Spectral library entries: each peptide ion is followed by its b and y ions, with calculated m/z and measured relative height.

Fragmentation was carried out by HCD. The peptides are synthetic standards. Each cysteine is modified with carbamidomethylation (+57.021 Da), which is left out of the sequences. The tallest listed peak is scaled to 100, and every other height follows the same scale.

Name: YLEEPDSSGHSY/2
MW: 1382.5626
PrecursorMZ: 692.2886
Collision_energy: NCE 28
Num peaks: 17
182.081 1 y1
269.113 2 y2
277.155 50 b2
406.197 23 b3
425.172 14 y8++
463.194 5 y4
535.240 11 b4
550.226 5 y5
610.757 2 y11++
637.258 12 y6
752.285 6 y7
849.337 100 y8
978.380 18 y9
1107.422 48 y10
1115.464 1 b10
1202.496 1 b11
1220.507 8 y11

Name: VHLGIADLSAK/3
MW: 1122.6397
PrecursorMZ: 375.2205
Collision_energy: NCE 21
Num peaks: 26
147.113 14 y1
153.095 1 y3++
204.124 1 b4++
209.637 8 y4++
218.150 14 y2
237.135 19 b2
260.666 1 b5++
267.150 5 y5++
296.184 3 b6++
302.669 15 y6++
305.182 68 y3
350.219 11 b3
353.698 5 b7++
407.240 62 b4
410.240 1 b8++
418.266 59 y4
453.756 1 b9++
512.793 1 y10++
520.324 93 b5
533.293 100 y5
591.361 18 b6
604.330 47 y6
706.388 32 b7
717.414 1 y7
774.436 1 y8
819.472 1 b8

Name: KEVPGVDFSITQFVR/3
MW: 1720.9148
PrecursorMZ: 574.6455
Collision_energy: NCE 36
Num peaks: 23
175.119 23 y1
258.145 5 b2
274.187 9 y2
325.685 2 y5++
357.213 27 b3
421.256 24 y3
480.245 1 b9++
511.287 17 b5
549.314 30 y4
587.311 1 b11++
606.325 4 y10++
610.356 12 b6
650.362 100 y5
725.383 29 b7
763.446 30 y6
774.409 1 b14++
850.478 33 y7
872.451 6 b8
959.483 9 b9
997.547 6 y8
1072.567 2 b10
1112.573 4 y9
1268.663 1 y11

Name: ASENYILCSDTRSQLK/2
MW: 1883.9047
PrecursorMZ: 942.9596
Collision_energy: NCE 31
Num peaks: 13
147.113 9 y1
260.197 10 y2
402.162 25 b4
475.287 8 y4
565.225 36 b5
678.309 8 b6
732.436 27 y6
799.404 15 y13++
863.925 9 y14++
869.907 13 b15++
1094.526 91 y9
1207.610 100 y10
1320.694 45 y11

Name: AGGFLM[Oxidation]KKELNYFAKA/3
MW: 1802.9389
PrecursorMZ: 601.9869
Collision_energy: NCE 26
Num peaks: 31
129.066 19 b2
186.087 10 b3
218.150 30 y2
289.187 11 y3
333.156 17 b4
425.236 7 b8++
436.255 13 y4
446.240 10 b5
489.758 21 b9++
542.295 8 y9++
546.299 27 b10++
593.275 8 b6
599.319 17 y5
603.321 12 b11++
606.343 15 y10++
679.860 23 y11++
684.853 20 b12++
713.362 22 y6
721.370 6 b7
736.403 41 y12++
758.387 27 b13++
793.905 100 b14++
809.937 13 y13++
826.446 14 y7
838.447 28 y14++
849.465 5 b8
857.953 12 b15++
866.958 36 y15++
955.488 7 y8
978.508 4 b9
1091.592 3 b10

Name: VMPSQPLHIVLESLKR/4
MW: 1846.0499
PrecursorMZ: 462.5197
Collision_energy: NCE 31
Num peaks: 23
175.119 28 y1
231.116 23 b2
249.157 6 y6+++
252.169 6 y4++
303.214 4 y2
365.561 6 y9+++
416.298 5 y3
422.766 18 y7++
435.606 14 y11+++
479.308 14 y8++
503.330 28 y4
507.303 3 y13+++
539.654 34 y14+++
547.838 43 y9++
604.380 6 y10++
632.373 40 y5
652.906 95 y11++
745.457 77 y6
760.451 40 y13++
844.525 100 y7
957.609 36 y8
1094.668 14 y9
1304.805 6 y11

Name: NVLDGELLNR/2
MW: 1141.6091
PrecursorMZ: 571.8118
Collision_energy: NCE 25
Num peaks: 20
175.119 2 y1
214.119 70 b2
289.162 6 y2
327.203 18 b3
351.201 1 y6++
402.246 7 y3
408.714 1 y7++
442.230 4 b4
465.256 7 y8++
499.251 1 b5
514.790 2 y9++
515.330 9 y4
628.294 1 b6
644.373 3 y5
701.394 28 y6
741.378 1 b7
816.421 58 y7
854.462 1 b8
929.505 100 y8
1028.573 1 y9

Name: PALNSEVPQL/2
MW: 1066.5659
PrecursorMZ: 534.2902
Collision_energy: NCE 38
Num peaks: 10
132.102 100 y1
169.097 63 b2
260.160 41 y2
282.181 48 b3
357.213 84 y3
396.224 50 b4
456.282 10 y4
483.256 16 b5
612.299 63 b6
711.367 33 b7

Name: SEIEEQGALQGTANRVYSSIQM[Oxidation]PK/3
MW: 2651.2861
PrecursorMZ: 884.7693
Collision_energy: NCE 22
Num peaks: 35
217.082 34 b2
244.166 4 y2
330.166 21 b3
391.201 2 y3
459.209 21 b4
519.260 3 y4
588.251 18 b5
612.824 4 y10++
632.344 1 y5
669.845 7 y11++
705.364 12 y12++
716.310 16 b6
719.376 2 y6
755.888 8 y13++
773.331 5 b7
784.398 50 y14++
792.884 6 b15++
806.408 8 y7
842.418 14 b16++
844.368 11 b8
848.428 44 y15++
904.970 40 y16++
923.950 6 b17++
940.488 22 y17++
957.452 10 b9
967.466 2 b18++
968.999 100 y18++
1033.028 57 y19++
1068.539 3 y9
1085.511 7 b10
1097.550 49 y20++
1131.553 2 b21++
1142.532 2 b11
1162.071 46 y21++
1218.613 15 y22++

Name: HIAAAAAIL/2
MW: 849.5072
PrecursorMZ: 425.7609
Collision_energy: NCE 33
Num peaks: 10
132.102 36 y1
245.186 12 y2
251.150 29 b2
268.153 2 b6++
322.187 15 b3
393.224 18 b4
464.262 38 b5
535.299 100 b6
606.336 81 b7
719.420 4 b8